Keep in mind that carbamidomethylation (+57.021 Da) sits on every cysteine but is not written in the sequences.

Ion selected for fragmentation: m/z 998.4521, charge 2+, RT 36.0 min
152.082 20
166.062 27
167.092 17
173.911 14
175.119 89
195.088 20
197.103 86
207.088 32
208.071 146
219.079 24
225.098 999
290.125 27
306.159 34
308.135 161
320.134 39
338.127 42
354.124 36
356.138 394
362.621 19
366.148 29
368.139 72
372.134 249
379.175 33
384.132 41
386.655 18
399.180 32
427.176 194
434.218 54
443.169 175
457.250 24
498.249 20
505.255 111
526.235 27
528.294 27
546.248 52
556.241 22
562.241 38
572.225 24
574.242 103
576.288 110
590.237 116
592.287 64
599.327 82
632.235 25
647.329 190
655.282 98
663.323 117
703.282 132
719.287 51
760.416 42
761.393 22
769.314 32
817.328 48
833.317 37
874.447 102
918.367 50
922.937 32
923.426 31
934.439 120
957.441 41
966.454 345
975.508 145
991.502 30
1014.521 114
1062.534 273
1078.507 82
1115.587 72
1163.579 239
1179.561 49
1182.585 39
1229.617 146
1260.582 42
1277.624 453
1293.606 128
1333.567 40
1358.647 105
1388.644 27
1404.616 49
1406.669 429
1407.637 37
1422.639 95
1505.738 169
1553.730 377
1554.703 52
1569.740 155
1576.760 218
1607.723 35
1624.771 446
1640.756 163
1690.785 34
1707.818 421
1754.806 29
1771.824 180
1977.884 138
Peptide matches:
- SHM[+15.9949]AFENTSTNIAAAQMR 99%
Modifications: oxidation on M3; Theoretical neutral mass: 1994.8938 Da; Source protein: UTP--glucose-1-phosphate uridylyltransferase (SMACR_04810, A0A8S8ZWD4); Organism: Sordaria macrospora; Measured neutral mass: 1994.890 Da
Labelled peaks: 175.119 y1, 197.103 a2, 207.088 b2-H2O, 219.079 M[+15.9949]A internal, 225.098 b2, 306.159 y2, 308.135 b3-CH4SO, 354.124 b3-H2O, 356.138 HM[+15.9949]A internal, 366.148 M[+15.9949]AF internal, 372.134 b3, 379.175 b4-CH4SO, 434.218 y3, 443.169 b4, 505.255 y4, 562.241 a5, 572.225 b5-H2O, 576.288 y5, 590.237 b5, 647.329 y6, 655.282 b6-CH4SO, 719.287 b6, 760.416 y7, 833.317 b7, 874.447 y8, 966.454 parent-CH4SO²⁺, 975.508 y9, 1062.534 y10, 1163.579 y11, 1260.582 y12-NH3, 1277.624 y12, 1388.644 y13-H2O, 1406.669 y13, 1553.730 y14, 1607.723 y15-NH3, 1624.771 y15, 1707.818 y16-CH4SO, 1754.806 y16-NH3, 1771.824 y16

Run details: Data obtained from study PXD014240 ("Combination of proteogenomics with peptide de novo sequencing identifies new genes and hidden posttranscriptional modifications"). The sample material stems from Sordaria macrospora. Recorded for this sample: strain: R19027 (wild type); genotype: wild type; genome: PRJNA391581; material: mycelium; time: 7 days; medium: BMM liquid medium; method: trypsin digestion, pH 8. Cleaved with trypsin.